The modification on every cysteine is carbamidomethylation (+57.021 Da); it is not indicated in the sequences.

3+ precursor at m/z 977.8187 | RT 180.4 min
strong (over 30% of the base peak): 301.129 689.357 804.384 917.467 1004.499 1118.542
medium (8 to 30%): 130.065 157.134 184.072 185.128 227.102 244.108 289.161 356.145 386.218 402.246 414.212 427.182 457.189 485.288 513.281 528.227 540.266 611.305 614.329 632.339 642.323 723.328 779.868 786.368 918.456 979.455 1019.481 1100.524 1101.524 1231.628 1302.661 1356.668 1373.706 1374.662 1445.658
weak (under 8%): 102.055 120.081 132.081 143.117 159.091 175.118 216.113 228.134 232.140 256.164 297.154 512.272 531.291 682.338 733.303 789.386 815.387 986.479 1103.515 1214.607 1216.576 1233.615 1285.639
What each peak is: {"y1": 175.118, "y2": 232.140, "y3": 289.161, "y4": 402.246, "y5": 531.291, "y6": 632.339, "y7": 689.357, "y8": 804.384, "y9": 917.467, "y10": 1004.499, "y11": 1118.542, "y12": 1231.628, "y13": 1302.661, "y14": 1373.706, "b2": 244.108, "b3": 301.129, "b4": 414.212, "b5": 513.281, "b6": 642.323, "b7": 789.386, "b9": 1019.481, "b13": 1445.658, "y6-H2O": 614.329, "y8-H2O": 786.368, "y11-H2O": 1100.524, "y11-NH3": 1101.524, "y12-NH3": 1214.607, "y13-NH3": 1285.639, "y14-NH3": 1356.668, "a2": 216.113, "a4": 386.218, "a5": 485.288, "int AL-CO": 157.134, "int AL": 185.128, "int PE": 227.102, "int IN": 228.134, "int ALA": 256.164, "int PEE": 356.145, "int PEEA": 427.182, "int ETPE": 457.189, "int PEEAL": 540.266, "int PEEALA": 611.305, "E immonium": 102.055, "F immonium": 120.081, "W immonium": 159.091}
Leading candidate: GWGIVEFETPEEALAAINSLN(+0.98)GTELGGR, very strong
Mods: deamidation on N21
Formula: C129H199N33O45
Monoisotopic mass: 2930.4298 Da
Explained intensity: 83%
Bonds covered: 22 of 27
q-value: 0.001
Organism: Chlorella vulgaris
Precursor neutral mass: 2930.434 Da
Order not shown by the fragments: G1-W2, E8-T9, P10-A13

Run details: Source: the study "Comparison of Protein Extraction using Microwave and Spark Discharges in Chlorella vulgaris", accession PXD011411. Biological source: Chlorella vulgaris. Digestion of the proteins employed trypsin. Instrument: Q Exactive, HCD.